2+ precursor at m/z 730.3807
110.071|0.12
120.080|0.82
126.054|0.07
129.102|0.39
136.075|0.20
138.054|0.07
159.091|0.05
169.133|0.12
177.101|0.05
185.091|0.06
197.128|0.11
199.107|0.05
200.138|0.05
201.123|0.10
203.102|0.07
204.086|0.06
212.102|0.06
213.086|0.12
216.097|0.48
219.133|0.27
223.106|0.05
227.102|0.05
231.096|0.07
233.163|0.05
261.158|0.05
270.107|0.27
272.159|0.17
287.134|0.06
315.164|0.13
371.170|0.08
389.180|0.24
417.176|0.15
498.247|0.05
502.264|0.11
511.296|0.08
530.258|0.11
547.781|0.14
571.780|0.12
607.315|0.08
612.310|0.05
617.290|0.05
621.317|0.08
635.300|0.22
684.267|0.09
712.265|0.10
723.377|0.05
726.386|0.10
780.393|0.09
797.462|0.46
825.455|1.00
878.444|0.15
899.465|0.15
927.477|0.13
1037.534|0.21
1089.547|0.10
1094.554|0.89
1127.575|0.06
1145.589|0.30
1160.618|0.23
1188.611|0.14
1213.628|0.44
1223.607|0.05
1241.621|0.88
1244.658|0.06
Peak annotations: y2 at 219.133 | y6 at 635.300 | y11 at 1145.589 | y12 at 1244.658 | b2 at 216.097 | b3 at 315.164 | b7 at 726.386 | b8 at 825.455 | b10 at 1037.534 | b11 at 1094.554 | b11++ at 547.781 | b12 at 1241.621 | b12++ at 621.317 | y2-H2O at 201.123 | y6-H2O at 617.290 | y11-H2O at 1127.575 | b12-H2O at 1223.607 | b12-H2O++ at 612.310 | a8 at 797.462 | a12 at 1213.628 | VP-CO internal at 169.133 | PD-CO internal at 185.091 | VP internal at 197.128 | PD internal at 213.086 | FL-CO internal at 233.163 | FL internal at 261.158 | PDG internal at 270.107 | PDGF internal at 417.176 | PRASV internal at 511.296 | PDGFL internal at 530.258 | imm F at 120.080
Peptide call: TNVPRASVPDGFLS (very strong, 99%)
Mods: none; Error: +0.1 ppm; Neutral mass: 1458.747 Da; Stretches of unproven order: T1-N2, P4-S7, P9-D10, L13-S14

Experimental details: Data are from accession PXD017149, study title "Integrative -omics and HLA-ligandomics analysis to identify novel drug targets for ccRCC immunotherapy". Sample from Homo sapiens. No protease was added before measurement. Instrument: LTQ Orbitrap; fragmentation: HCD.